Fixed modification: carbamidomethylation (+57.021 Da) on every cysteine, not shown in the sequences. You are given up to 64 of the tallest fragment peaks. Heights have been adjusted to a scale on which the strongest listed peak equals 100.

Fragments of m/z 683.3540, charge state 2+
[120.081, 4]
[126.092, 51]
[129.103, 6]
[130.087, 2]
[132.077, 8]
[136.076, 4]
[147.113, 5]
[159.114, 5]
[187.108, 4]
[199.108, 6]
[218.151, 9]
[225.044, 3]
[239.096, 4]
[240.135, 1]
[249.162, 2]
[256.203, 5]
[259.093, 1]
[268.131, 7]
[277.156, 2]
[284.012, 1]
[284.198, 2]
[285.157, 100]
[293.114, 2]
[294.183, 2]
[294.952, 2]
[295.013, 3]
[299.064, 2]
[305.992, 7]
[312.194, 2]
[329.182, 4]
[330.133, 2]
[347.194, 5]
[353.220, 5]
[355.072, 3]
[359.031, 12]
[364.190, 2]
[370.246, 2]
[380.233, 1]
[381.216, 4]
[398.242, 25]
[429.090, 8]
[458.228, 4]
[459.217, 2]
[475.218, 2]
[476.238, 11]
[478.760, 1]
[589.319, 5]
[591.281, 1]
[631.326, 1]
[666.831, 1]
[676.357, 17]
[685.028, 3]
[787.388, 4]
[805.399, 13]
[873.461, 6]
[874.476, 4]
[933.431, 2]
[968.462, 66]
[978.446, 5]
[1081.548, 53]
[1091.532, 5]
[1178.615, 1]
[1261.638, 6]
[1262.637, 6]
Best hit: [Acetyl]-NKIYESIEEAK, high
Mods: acetylation on the N-terminus | Elemental formula: C60H96N14O22 | Calculated mass: 1364.6824 Da | Precursor error: +8.1 ppm | Matched intensity: 65% | Protein: Rho-associated protein kinase 2 (ROCK2, O75116) | Residues the ladder does not order: N1-K2
Annotated peaks:
| m/z | ion |
|---|---|
| 147.11 | y1 |
| 218.15 | y2 |
| 347.19 | y3 |
| 476.24 | y4 |
| 589.32 | y5 |
| 676.36 | y6 |
| 805.40 | y7 |
| 968.46 | y8 |
| 1081.55 | y9 |
| 285.16 | b2 |
| 398.24 | b3 |
| 129.10 | y1-18 |
| 130.09 | y1-17 |
| 329.18 | y3-18 |
| 458.23 | y4-18 |
| 787.39 | y7-18 |
| 268.13 | b2-17 |
| 380.23 | b3-18 |
| 381.22 | b3-17 |
| 370.25 | a3 |
| 249.16 | int. IY-28 |
| 259.09 | int. EE |
| 277.16 | int. IY |
| 293.11 | int. YE |
| 330.13 | int. EEA |
| 136.08 | Imm-Y |

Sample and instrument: Derived from Homo sapiens. The peptides come from proteins digested with trypsin. Fragmented by HCD.